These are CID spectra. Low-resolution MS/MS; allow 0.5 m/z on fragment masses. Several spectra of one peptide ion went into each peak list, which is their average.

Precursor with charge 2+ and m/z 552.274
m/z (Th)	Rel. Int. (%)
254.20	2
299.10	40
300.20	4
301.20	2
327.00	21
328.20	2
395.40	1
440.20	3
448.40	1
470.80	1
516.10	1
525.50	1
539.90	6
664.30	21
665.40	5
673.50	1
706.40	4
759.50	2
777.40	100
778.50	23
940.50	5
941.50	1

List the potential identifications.
YYLDTFGPK (prob. 99%)

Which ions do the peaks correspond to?
a2	299.10
y3	301.20
b2	327.00
b3	440.20
y6	664.30
y6 isotope	665.40
y7-H2O	759.50
y7	777.40
y7 isotope	778.50
y8	940.50
y8 isotope	941.50